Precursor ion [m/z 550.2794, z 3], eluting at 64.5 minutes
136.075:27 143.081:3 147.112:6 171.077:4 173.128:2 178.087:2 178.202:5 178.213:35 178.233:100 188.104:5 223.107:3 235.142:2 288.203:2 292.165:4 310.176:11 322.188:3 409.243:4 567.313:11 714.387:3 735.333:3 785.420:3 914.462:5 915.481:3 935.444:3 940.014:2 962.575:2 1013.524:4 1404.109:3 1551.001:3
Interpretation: NTEYKVEAFSAVYK (prob. 99%)
PTMs: none | Molecular formula: C76H113N17O24 | Monoisotopic mass: 1647.8144 Da | Matched intensity: 33% | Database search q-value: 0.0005 | Organism: Arabidopsis thaliana | Measured neutral mass: 1647.816 Da | Specificity: one end was not made by the enzyme | Residues whose order the peaks leave open: N1-K5, S10-A11
Peak labels:
136.08 → Y immonium
147.11 → y1
188.10 → a2
292.17 → y2-H2O
310.18 → y2
409.24 → y3
567.31 → y5
714.39 → y6
785.42 → y7
914.46 → y8
935.44 → b8
1013.52 → y9

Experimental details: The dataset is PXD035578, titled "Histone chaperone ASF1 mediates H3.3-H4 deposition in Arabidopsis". The sample analysed here came from Arabidopsis thaliana. Conditions of this sample: strain: Col-0; method: IP-MS, 140 min gradient, Orbitrap. Proteins were cut into peptides with trypsin. The method of fragmentation was HCD.